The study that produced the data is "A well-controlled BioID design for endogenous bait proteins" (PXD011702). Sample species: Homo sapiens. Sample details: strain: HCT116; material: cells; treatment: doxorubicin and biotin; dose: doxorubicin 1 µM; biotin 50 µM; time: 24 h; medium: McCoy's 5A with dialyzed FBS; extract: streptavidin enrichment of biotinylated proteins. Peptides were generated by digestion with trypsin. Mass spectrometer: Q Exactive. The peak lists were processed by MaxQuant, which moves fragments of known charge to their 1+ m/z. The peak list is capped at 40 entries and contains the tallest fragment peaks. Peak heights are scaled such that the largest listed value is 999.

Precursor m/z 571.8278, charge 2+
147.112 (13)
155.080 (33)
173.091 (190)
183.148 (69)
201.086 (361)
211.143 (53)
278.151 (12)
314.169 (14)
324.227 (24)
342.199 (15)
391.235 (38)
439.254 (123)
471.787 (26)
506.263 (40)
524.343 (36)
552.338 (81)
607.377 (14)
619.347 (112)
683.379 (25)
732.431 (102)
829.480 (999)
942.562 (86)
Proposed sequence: AELPLLDLMK
P(correct): 0.99
Modified residues: none
Elemental formula: C52H91N11O15S
Calculated mass: 1141.6417 Da
Error: -0.6 ppm
Cleavages seen: 8 of 9
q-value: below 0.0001
Protein: E1A-binding protein p400 (EP400, Q96L91)
Marked peaks: y1 (147.112), y2 (278.151), y3 (391.235), y4 (506.263), y5 (619.347), y6 (732.431), y7 (829.480), y8 (942.562), y8++ (471.787), b2 (201.086), b3 (314.169), a2 (173.091), internal LP-CO (183.148), internal LP (211.143), internal LPL (324.227), internal LLD (342.199), internal PLLD (439.254), internal PLLDL (552.338), internal PLLDLM (683.379)